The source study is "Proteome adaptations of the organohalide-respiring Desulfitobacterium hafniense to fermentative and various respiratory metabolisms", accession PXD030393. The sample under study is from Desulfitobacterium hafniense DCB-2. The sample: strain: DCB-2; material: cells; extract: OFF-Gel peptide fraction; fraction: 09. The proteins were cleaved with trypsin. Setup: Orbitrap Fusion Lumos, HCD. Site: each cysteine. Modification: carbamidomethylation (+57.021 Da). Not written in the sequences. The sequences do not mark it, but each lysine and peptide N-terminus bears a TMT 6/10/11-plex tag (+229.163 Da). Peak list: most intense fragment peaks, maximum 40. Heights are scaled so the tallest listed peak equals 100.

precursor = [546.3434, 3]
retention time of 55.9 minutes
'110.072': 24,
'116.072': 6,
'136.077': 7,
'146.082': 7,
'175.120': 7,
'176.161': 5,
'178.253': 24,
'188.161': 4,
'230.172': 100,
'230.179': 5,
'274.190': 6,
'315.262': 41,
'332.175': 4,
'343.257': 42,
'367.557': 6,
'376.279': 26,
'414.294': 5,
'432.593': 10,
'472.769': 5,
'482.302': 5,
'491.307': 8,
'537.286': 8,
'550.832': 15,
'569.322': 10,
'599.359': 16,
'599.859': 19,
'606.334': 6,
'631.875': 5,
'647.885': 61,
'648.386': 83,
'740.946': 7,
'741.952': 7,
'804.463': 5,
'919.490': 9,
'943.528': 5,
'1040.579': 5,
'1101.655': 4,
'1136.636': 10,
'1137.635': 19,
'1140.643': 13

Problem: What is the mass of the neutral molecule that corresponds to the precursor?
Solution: 1636.008 Da, found by subtracting 1.00728 from the m/z and multiplying the difference by 3.

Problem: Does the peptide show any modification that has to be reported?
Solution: No.

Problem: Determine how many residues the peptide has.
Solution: Residue count: 8.

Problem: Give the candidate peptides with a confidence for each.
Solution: {"IPPHKDDK": "99%"}

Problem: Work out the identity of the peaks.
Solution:
* 230.17 = tag ion
* 648.39 = y7++ 13C
* 647.89 = y7++
* 343.26 = b1
* 315.26 = a1
* 376.28 = y1
* 110.07 = immonium H
* 599.86 = y6++ 13C
* 599.36 = y6++
* 550.83 = y5++
* 919.49 = internal PPHKDD
* 491.31 = y2
* 606.33 = y3
* 367.56 = y5+++
* 482.30 = y4++
* 804.46 = internal PPHKD
* 332.18 = internal PPH